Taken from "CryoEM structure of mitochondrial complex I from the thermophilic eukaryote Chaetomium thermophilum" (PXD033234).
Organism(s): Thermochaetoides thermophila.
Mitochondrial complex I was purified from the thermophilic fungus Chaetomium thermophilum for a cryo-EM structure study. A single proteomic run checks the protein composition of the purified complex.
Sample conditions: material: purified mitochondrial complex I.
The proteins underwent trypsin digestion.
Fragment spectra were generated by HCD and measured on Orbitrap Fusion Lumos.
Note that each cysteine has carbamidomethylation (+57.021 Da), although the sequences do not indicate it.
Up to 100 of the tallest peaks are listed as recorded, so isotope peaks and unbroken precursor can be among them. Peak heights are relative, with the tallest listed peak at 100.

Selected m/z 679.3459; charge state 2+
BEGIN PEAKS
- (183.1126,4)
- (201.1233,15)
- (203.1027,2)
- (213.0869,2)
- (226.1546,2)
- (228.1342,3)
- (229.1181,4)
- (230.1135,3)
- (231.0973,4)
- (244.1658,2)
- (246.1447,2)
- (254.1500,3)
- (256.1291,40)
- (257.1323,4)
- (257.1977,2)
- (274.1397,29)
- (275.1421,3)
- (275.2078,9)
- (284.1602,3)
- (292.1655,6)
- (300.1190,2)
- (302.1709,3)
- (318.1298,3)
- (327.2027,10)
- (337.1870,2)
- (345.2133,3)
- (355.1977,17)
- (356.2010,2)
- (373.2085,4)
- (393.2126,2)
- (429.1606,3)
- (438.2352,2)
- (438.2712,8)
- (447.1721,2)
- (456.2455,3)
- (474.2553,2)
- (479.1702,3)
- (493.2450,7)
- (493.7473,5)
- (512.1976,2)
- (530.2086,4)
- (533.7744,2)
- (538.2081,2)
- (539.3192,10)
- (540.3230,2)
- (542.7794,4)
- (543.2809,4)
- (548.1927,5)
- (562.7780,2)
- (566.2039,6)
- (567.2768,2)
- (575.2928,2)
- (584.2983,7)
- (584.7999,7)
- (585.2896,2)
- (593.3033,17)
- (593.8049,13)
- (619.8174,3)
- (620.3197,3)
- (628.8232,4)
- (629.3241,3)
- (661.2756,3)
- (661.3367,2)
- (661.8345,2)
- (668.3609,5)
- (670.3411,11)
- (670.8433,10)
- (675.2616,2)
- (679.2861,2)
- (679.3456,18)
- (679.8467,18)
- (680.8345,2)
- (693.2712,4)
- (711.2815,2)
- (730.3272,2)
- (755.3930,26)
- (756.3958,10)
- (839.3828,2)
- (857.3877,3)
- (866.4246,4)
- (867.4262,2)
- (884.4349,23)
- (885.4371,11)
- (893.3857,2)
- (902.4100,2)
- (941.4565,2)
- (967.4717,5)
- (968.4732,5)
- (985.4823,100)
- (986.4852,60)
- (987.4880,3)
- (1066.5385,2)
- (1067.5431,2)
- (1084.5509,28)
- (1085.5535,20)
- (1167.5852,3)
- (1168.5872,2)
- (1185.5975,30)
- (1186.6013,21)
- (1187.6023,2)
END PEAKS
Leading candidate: TATVTESETYKK [99%]
Mods: none | Elemental formula: C58H96N14O23 | Calculated monoisotopic mass: 1356.6773 Da | Error: -0.0 ppm | Intensity explained: 89% | Backbone bonds with an ion: 10 of 11 | Taxon: Chaetomium thermophilum | Order not shown by the fragments: none
Fragment assignments: y2 = 275.2078 | y3 = 438.2712 | y4 = 539.3192 | y5 = 668.3609 | y6 = 755.3930 | y7 = 884.4349 | y8 = 985.4823 | y8++ = 493.2450 | y9 = 1084.5509 | y9++ = 542.7794 | y10 = 1185.5975 | y10++ = 593.3033 | y11++ = 628.8232 | b3 = 274.1397 | b4 = 373.2085 | b5 = 474.2553 | y2-H2O = 257.1977 | y7-H2O = 866.4246 | y8-H2O = 967.4717 | y9-H2O = 1066.5385 | y9-H2O++ = 533.7744 | y10-H2O = 1167.5852 | y10-H2O++ = 584.2983 | y11-H2O++ = 619.8174 | b3-H2O = 256.1291 | b4-H2O = 355.1977 | b5-H2O = 456.2455 | b6-H2O = 585.2896 | b9-H2O = 902.4100 | a3 = 246.1447 | a4 = 345.2133 | prec-H2O++ = 670.3411 | prec++ = 679.3456 | internal TV-H2O = 183.1126 | internal TV = 201.1233 | internal TE-CO = 203.1027 | internal TE-H2O = 213.0869 | internal TE = 231.0973 | internal TVT-H2O = 284.1602 | internal YK = 292.1655 | internal TES-H2O = 300.1190 | internal TVT = 302.1709 | internal TES = 318.1298 | internal TYK = 393.2126 | internal TESE = 447.1721 | b3-H2O M+1 = 257.1323 | b3 M+1 = 275.1421 | b4-H2O M+1 = 356.2010 | y8++ M+1 = 493.7473 | y4 M+1 = 540.3230 | y9++ M+1 = 543.2809 | y10-H2O++ M+1 = 584.7999 | y10++ M+1 = 593.8049 | y11-H2O++ M+1 = 620.3197 | y11++ M+1 = 629.3241 | prec-H2O++ M+1 = 670.8433 | prec++ M+1 = 679.8467 | y6 M+1 = 756.3958 | y7-H2O M+1 = 867.4262 | y7 M+1 = 885.4371 | y8-H2O M+1 = 968.4732 | y8 M+1 = 986.4852 | y8 M+2 = 987.4880 | y9-H2O M+1 = 1067.5431 | y9 M+1 = 1085.5535 | y10-H2O M+1 = 1168.5872 | y10 M+1 = 1186.6013 | y10 M+2 = 1187.6023